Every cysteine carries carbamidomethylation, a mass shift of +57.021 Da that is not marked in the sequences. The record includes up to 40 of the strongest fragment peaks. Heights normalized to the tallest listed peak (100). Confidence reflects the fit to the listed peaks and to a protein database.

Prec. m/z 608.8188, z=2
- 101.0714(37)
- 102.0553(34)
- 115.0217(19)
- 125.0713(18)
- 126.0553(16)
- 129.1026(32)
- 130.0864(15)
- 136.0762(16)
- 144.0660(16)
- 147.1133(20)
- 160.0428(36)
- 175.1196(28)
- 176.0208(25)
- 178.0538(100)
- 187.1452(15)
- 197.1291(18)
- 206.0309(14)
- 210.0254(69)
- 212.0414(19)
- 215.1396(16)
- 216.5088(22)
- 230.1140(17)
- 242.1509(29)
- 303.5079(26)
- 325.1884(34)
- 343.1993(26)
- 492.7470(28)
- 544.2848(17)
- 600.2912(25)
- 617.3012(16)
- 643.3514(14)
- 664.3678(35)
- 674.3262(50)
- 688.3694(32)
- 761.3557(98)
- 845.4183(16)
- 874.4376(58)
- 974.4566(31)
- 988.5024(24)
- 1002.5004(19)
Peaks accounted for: y1 +R = 175.12, y5 = 617.30, y6 +G = 674.33, y7 +S = 761.36, y8 +L = 874.44, y9 +Q = 1002.50, b2 +LT = 215.14, b3 +Q = 343.20, y9-H2O++ = 492.75, b2-H2O = 197.13, b3-H2O = 325.19, a2 = 187.15, imm Q = 101.07, imm E = 102.06
Best match: LTQLSGGEQQR
Confidence: confident
Modified residues: none
Formula: C49H85N17O19
Mass error: +1.9 ppm
Matched intensity: 40%
Bond coverage: 6 of 10
Source protein: ABC transporter ATP-binding protein (KB449_16180, A0ABT6TI80)
Protein positions: 138-148
Residues whose order the peaks leave open: L1-T2, G7-Q10

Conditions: Origin (species): Cohnella sp. Protease: trypsin. Tandem mass spectra were obtained on Q Exactive HF by means of HCD fragmentation.